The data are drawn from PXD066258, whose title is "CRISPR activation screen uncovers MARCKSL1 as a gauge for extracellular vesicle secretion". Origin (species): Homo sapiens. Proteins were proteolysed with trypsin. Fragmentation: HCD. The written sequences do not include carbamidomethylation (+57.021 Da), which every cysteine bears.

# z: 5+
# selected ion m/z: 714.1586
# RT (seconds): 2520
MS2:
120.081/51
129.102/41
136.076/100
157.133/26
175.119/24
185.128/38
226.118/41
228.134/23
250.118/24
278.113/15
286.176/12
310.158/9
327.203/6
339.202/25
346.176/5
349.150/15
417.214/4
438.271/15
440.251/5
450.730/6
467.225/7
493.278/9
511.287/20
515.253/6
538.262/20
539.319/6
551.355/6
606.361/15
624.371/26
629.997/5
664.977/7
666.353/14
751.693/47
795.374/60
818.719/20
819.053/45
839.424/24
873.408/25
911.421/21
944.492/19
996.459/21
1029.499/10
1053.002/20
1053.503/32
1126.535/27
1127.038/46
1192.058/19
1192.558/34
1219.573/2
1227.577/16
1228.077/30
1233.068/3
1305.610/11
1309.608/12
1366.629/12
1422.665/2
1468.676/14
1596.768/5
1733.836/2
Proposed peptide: IATPQIVINYAMFLEEHKYFEESFKAYER 0.99
Modifications: none; Molecular formula: C167H244N38O47S; Calculated mass: 3565.7592 Da; Precursor mass error: -0.7 ppm; Share of listed intensity explained: 75%; Bonds covered: 20 of 28; Organism: Homo sapiens; Observed mass: 3565.757 Da
Fragment annotation:
120.081	immonium F
136.076	immonium Y
157.133	a2
175.119	y1
185.128	b2
226.118	internal PQ
228.134	internal IN
250.118	internal NY-CO
278.113	internal NY
286.176	b3
327.203	internal VIN
339.202	internal PQI
349.150	internal NYA
438.271	internal PQIV
440.251	internal TPQI
450.730	y7++
467.225	y3
493.278	b5-H2O
511.287	b5
515.253	y8++
538.262	y4
551.355	internal PQIVI
606.361	b6-H2O
624.371	b6
666.353	y5
818.719	y19+++
819.053	y19+++ iso1
996.459	y15++
1029.499	y8
1053.002	y16++
1053.503	y16++ iso1
1126.535	y17++
1127.038	y17++ iso1
1192.058	y18++
1192.558	y18++ iso1
1227.577	y19++
1228.077	y19++ iso1
1305.610	y10
1422.665	y22++
1468.676	y11
1596.768	y12
1733.836	y13